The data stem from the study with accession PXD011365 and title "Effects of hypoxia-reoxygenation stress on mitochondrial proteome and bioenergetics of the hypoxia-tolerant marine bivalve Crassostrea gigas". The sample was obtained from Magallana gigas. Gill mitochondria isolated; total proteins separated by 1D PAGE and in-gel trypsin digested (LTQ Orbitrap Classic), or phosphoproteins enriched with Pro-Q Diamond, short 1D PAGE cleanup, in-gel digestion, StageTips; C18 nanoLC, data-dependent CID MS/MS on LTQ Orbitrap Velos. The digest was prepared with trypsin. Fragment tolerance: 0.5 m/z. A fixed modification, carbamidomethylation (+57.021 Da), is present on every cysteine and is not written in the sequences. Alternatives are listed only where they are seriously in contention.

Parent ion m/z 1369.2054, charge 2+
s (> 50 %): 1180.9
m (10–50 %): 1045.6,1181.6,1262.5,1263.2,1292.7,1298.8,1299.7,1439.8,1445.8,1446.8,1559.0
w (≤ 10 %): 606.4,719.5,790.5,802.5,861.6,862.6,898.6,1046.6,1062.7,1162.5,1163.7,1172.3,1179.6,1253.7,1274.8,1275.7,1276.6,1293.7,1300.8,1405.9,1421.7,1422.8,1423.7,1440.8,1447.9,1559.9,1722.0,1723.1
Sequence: TLYPGQGNNAYIFPGVALAAITCGIR
Est. probability: 90%
Modified residues: only the fixed ones
Explained intensity: 77%
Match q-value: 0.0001
Measured neutral mass: 2736.396 Da
Peaks accounted for: 606.4 is y5; 719.5 is y6; 790.5 is y7; 1045.6 is y10; 1046.6 is y10 isotope; 1162.5 is b11-17; 1179.6 is b11; 1180.9 is y23(2+); 1262.5 is y24(2+); 1274.8 is b12-18; 1275.7 is b12-17; 1292.7 is b12; 1293.7 is b12 isotope; 1298.8 is y13; 1299.7 is y13 isotope; 1421.7 is b13-18; 1439.8 is b13; 1440.8 is b13 isotope; 1445.8 is y14; 1446.8 is y14 isotope; 1559.0 is y15; 1559.9 is y15 isotope; 1722.0 is y16; 1723.1 is y16 isotope